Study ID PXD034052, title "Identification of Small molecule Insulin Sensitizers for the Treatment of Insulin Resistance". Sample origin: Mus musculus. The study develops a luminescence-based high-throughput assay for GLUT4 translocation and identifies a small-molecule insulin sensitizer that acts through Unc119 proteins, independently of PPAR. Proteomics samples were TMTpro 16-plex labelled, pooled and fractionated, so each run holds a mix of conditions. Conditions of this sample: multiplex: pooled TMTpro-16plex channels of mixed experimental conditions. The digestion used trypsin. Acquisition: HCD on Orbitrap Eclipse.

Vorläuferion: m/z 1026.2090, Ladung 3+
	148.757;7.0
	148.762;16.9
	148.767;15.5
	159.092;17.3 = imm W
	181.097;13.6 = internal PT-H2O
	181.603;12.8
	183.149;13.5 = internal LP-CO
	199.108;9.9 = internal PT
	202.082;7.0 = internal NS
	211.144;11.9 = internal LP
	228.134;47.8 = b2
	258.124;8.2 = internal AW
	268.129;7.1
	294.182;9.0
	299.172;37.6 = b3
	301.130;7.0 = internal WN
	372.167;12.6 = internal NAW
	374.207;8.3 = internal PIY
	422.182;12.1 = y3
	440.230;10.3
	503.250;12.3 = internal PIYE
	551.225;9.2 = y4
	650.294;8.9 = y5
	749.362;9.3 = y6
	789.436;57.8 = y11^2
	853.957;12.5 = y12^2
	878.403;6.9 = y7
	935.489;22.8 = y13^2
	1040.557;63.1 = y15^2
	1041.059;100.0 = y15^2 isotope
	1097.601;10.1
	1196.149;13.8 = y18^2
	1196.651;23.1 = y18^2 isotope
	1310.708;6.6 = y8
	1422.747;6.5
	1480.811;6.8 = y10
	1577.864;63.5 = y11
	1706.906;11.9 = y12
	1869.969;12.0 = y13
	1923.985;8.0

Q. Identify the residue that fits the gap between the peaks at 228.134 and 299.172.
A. That is a gap of 71.038, so it matches alanine (A) (residue mass 71.037).

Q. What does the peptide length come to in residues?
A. 24 residues in total.

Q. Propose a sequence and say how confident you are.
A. INAWNSPTLPIYEPGLK(tmtpro)EVVESC(cam)R (99%)

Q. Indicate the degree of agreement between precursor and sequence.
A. The error is +0.9 ppm, given a calculated m/z of 1026.2081.

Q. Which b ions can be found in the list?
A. b2 and b3.